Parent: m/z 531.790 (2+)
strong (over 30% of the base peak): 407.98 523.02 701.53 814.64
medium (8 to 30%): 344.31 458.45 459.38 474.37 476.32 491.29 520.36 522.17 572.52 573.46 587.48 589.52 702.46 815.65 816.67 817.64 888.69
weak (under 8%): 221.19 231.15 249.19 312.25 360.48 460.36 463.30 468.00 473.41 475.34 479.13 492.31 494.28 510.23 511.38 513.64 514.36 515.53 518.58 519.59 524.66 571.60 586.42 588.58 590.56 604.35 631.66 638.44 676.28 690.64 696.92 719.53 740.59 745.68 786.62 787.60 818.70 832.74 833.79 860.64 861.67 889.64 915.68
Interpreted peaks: 312.25 [y2 +HR], 459.38 [y3 +F], 572.52 [y4 +I], 701.53 [y5 +E], 814.64 [y6 +I], 407.98 [y6(2+)], 915.68 [y7 +T], 458.45 [y7(2+)], 249.19 [b2 +FT], 491.29 [b4 +IE], 604.35 [b5 +I], 888.69 [b7 +FH], 231.15 [b2-H2O], 344.31 [b3-H2O], 473.41 [b4-H2O], 586.42 [b5-H2O], 221.19 [a2], 523.02 [precursor-H2O(2+)], 460.36 [y3 M+1], 492.31 [b4 M+1], 573.46 [y4 M+1], 702.46 [y5 M+1], 815.65 [y6 M+1], 889.64 [b7 M+1]
Candidate: FTIEIFHR [99%]
Formula: C51H75N13O12 | Theoretical neutral mass: 1061.5658 Da | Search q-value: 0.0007 | From protein: C2 domain-containing protein (SELMODRAFT_443351, D8S0M5)

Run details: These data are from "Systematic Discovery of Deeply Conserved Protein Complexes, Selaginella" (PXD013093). This sample is of Selaginella moellendorffii origin. The proteins had been digested by trypsin. Mass spectrometer used: Orbitrap Fusion Lumos. Expect fragment mass errors of up to 0.5 m/z.